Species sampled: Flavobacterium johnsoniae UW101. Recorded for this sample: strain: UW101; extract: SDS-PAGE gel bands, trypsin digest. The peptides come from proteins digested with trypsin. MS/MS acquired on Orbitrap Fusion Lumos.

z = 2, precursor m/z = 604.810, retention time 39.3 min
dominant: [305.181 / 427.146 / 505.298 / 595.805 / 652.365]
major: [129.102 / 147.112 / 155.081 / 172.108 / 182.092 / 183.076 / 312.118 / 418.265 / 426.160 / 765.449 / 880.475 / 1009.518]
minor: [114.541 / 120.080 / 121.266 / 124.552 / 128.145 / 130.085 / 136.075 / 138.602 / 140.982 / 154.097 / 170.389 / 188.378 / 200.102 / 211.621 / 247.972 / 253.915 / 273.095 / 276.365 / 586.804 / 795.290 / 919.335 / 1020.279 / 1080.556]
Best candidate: QAEDLFSLGTK
Conf.: secure, 99%
Could also be: nothing close
Modifications: none | Calculated mass: 1207.6085 Da | Explained intensity: 75% | Source protein: DNA mismatch repair protein MutL (mutL, A5FNH2) | Organism: Flavobacterium johnsoniae | Stretches of unproven order: G9-T10
Identified fragments: {"precursor-H2O^2": 595.805, "y(6)": 652.365, "y(5)": 505.298, "b(4)-NH3": 427.146, "y(3)": 305.181, "y(7)": 765.449, "b(4)-H2O": 426.160, "b(2)-H2O": 182.092, "y(8)": 880.475, "y(9)": 1009.518, "b(2)-NH3": 183.076, "y(4)": 418.265, "y(1)": 147.112, "b(3)-NH3": 312.118, "a(2)": 172.108, "y(1)-H2O": 129.102, "b(2)": 200.102, "Imm-F": 120.080, "y(10)": 1080.556, "y(1)-NH3": 130.085}